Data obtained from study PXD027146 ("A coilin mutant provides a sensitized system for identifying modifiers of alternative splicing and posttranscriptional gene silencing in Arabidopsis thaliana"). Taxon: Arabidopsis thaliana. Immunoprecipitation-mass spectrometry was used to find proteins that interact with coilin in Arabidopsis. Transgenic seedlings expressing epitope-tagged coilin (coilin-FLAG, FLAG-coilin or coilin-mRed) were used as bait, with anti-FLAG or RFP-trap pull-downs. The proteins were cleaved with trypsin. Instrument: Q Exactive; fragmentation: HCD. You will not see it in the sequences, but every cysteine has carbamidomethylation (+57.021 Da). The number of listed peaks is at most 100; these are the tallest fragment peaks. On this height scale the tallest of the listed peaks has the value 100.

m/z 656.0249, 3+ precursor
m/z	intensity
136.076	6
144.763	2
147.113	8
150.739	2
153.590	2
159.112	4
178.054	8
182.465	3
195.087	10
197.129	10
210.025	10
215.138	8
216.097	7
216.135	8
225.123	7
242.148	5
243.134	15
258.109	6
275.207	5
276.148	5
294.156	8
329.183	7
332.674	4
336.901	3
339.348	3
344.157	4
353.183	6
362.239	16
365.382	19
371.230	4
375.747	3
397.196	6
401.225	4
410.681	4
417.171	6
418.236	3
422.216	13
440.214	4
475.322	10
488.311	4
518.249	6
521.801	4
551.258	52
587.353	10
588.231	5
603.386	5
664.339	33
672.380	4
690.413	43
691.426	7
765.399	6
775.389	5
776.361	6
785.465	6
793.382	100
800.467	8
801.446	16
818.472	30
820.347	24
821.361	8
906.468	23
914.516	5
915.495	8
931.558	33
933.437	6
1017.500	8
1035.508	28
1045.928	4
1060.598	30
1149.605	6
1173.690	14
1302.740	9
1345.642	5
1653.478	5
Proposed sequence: HGVQELEIELQSQLSKK
Confidence: 0.99
Chemical formula: C85H144N24O29; Monoisotopic mass: 1965.0531 Da; Precursor mass error: -0.1 ppm; Bond coverage: 15 of 16; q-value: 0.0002; Taxon: Homo sapiens; Order not fixed by the main ion series: H1-G2
Fragment assignments: y1 147.113 | y2 275.207 | y3 362.239 | y4 475.322 | y5 603.386 | y6 690.413 | y7 818.472 | y8 931.558 | y9 1060.598 | y10 1173.690 | y10(2+) 587.353 | y11 1302.740 | b2 195.087 | b3 294.156 | b4 422.216 | b5 551.258 | b6 664.339 | b6(2+) 332.674 | b7 793.382 | b7(2+) 397.196 | b8 906.468 | b9 1035.508 | y7-H2O 800.467 | y7-NH3 801.446 | y7-NH3(2+) 401.225 | y8-NH3 914.516 | y9-H2O(2+) 521.801 | b3-H2O 276.148 | b7-NH3 776.361 | b9-H2O 1017.500 | int. EL-CO 215.138 | int. QS 216.097 | int. SK 216.135 | int. EL-H2O 225.123 | int. LQ 242.148 | int. EL 243.134 | int. QE 258.109 | int. LQS 329.183 | int. QSQ 344.157